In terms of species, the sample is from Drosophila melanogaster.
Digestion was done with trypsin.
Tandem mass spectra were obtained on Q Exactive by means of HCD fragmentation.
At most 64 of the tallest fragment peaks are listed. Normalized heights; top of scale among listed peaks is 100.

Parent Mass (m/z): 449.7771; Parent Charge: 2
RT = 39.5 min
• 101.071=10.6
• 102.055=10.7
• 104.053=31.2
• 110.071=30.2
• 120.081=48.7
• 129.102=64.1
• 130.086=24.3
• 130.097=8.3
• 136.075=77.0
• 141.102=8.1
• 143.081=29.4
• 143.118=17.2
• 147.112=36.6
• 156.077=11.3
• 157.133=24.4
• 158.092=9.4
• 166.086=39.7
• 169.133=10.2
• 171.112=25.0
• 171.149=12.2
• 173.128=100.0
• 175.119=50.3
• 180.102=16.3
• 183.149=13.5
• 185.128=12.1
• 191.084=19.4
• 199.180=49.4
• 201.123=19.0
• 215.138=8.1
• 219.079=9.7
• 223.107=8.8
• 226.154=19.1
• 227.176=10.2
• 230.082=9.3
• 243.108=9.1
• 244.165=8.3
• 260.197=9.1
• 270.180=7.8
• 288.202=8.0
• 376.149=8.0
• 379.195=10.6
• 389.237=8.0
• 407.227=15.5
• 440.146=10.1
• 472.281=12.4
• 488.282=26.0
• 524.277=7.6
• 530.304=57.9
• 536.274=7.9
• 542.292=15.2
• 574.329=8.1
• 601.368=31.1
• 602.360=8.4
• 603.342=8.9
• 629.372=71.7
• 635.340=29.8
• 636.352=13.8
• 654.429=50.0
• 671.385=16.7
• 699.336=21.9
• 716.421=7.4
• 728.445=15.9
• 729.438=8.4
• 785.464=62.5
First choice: LGVVNQLR, 0.99
Elemental formula: C39H71N13O11
Theoretical neutral mass: 897.5396 Da
Mass error: +0.1 ppm
Intensity explained: 23%
Bond coverage: 6 of 7
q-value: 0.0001
Taxon: Drosophila melanogaster
Measured neutral mass: 897.540 Da
Order not fixed by the main ion series: N5-Q6
Ion assignments: 175.119 = y1, 288.202 = y2, 530.304 = y4, 629.372 = y5, 728.445 = y6, 785.464 = y7, 171.112 = b2, 270.180 = b3, 158.092 = y1-NH3, 143.118 = a2, 101.071 = imm(Q)